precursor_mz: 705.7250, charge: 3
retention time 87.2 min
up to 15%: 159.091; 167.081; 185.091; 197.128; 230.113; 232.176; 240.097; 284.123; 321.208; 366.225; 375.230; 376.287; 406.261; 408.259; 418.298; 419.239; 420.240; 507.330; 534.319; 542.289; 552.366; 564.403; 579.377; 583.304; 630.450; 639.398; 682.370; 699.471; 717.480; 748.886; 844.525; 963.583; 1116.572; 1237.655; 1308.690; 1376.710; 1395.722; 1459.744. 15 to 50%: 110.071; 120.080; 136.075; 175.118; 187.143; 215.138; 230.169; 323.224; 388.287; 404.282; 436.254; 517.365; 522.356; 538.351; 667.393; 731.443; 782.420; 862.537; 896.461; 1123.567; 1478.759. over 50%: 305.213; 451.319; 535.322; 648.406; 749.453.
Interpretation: [TMTpro]-MVLTLTQQNDESK[TMTpro]
Confidence: near certain
PTMs: a TMTpro tag on the N-terminus and a TMTpro tag on K13
Calculated mass: 2114.1539 Da
Intensity explained: 49%
Backbone bonds with an ion: 11 of 12
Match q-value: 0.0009
Protein's organism: Mus musculus
Marked peaks:
187.143,int(LT-28)
197.128,int(LT-18)
215.138,int(LT)
230.113,int(TQ)
305.213,cleaved tag
408.259,a1
436.254,b1
451.319,y1
507.330,a2
535.322,b2
538.351,y2
648.406,b3
667.393,y3
731.443,b4-18
749.453,b4
782.420,y4
844.525,b5-18
862.537,b5
896.461,y5
963.583,b6

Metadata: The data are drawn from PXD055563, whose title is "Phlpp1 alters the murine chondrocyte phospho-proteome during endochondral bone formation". Sample origin: Mus musculus. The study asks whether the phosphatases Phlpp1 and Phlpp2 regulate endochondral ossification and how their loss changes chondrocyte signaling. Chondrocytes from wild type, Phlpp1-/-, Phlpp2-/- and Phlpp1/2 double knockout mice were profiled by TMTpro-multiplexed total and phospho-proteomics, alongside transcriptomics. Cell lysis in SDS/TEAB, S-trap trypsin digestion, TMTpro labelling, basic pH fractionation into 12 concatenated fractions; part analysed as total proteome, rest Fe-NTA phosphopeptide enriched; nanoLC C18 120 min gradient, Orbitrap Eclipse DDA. The sample: material: chondrocytes; extract: total protein (unenriched); fraction: 12. Proteolysis was carried out with trypsin.